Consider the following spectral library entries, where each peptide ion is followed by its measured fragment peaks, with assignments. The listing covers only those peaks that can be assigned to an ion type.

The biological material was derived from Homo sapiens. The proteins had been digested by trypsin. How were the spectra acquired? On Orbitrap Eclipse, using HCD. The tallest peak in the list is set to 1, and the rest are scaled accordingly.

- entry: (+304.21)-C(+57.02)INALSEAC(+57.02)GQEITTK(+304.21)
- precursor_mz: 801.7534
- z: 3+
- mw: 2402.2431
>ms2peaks
#1 [653.412,1.000] [y3]
#2 [763.406,0.922] [b4]
#3 [876.489,0.640] [b5]
#4 [451.318,0.583] [y1]
#5 [552.365,0.543] [y2]
#6 [766.496,0.391] [y4]
#7 [692.369,0.381] [b3]
#8 [1163.600,0.331] [b8]
#9 [465.243,0.311] [b1]
#10 [1092.562,0.295] [b7]
#11 [578.327,0.218] [b2]
#12 [963.521,0.217] [b6]
#13 [346.116,0.209] [int. C(+57.02)GQ]
#14 [895.537,0.203] [y5]
#15 [315.128,0.123] [int. GQE]
#16 [945.510,0.121] [b6-H2O]
#17 [186.086,0.111] [int. NA]
#18 [305.213,0.104] [intact tag]
#19 [735.411,0.101] [a4]
#20 [217.081,0.100] [int. SE]
#21 [1074.552,0.097] [b7-H2O]
#22 [848.493,0.095] [a5]
#23 [258.107,0.094] [int. QE]
#24 [232.074,0.090] [int. AC(+57.02)]
#25 [475.158,0.088] [int. C(+57.02)GQE]
#26 [1080.617,0.078] [y7]
#27 [1323.628,0.069] [b9]
#28 [288.118,0.067] [int. SEA]
#29 [218.058,0.064] [int. C(+57.02)G]
#30 [1064.569,0.055] [a7]
#31 [199.070,0.053] [int. SE-H2O]
#32 [215.138,0.052] [int. IT]
#33 [635.402,0.050] [y3-H2O]
#34 [437.248,0.050] [a1]
#35 [240.097,0.045] [int. QE-H2O]
#36 [417.153,0.043] [int. AC(+57.02)GQ]
#37 [1240.648,0.043] [y8]
END
ID confidence: confident, 99%

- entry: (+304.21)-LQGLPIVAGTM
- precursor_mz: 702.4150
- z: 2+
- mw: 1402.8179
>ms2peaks
#1 [716.462,1.000] [b4]
#2 [603.378,0.690] [b3]
#3 [418.298,0.267] [b1]
#4 [926.597,0.257] [b6]
#5 [688.466,0.226] [a4]
#6 [290.116,0.203] [y3-H2O]
#7 [546.357,0.147] [b2]
#8 [150.058,0.104] [y1]
#9 [390.303,0.098] [a1]
#10 [305.213,0.072] [intact tag]
#11 [251.105,0.069] [y2]
#12 [361.154,0.061] [y4-H2O]
#13 [230.113,0.053] [int. AGT]
#14 [310.212,0.049] [int. PIV]
#15 [813.510,0.048] [b5]
END
ID confidence: confident, 99%